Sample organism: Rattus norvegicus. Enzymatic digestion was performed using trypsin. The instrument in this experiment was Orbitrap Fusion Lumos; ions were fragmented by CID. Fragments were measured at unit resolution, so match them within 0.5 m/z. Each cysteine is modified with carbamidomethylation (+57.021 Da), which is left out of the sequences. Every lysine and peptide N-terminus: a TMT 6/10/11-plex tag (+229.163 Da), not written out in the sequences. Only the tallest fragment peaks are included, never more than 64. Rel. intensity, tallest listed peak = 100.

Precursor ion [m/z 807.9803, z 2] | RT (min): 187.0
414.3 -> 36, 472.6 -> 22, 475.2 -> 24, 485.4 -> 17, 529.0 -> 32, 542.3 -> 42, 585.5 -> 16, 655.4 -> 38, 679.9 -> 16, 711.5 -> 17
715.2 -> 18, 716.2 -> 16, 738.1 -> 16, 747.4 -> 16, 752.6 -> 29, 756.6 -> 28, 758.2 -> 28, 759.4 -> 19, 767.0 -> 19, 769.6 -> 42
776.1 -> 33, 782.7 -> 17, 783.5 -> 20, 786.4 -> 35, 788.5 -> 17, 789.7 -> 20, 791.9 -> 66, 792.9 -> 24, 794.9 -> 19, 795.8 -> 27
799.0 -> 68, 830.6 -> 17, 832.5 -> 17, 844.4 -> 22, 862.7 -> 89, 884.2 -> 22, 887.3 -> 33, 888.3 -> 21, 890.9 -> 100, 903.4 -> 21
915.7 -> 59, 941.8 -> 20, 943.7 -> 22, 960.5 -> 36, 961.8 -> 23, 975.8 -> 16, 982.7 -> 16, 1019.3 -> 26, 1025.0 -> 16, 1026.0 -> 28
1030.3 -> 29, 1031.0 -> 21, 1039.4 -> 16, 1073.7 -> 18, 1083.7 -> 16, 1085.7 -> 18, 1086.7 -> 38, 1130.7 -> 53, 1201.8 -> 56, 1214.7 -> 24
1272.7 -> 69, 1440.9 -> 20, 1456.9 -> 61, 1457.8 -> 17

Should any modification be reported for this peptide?
No, there is none to report.

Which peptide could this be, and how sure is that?
  LAAGLQCSALLLR - secure

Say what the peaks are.
y12: 1272.7
p-H2O(2+): 799.0
y11: 1201.8
y10: 1130.7
b4: 542.3
b5: 655.4
b2: 414.3
y8: 960.5
b10: 1214.7
b6: 783.5
b12: 1440.9
y9: 1073.7
y7: 832.5
b3: 485.4
y5: 585.5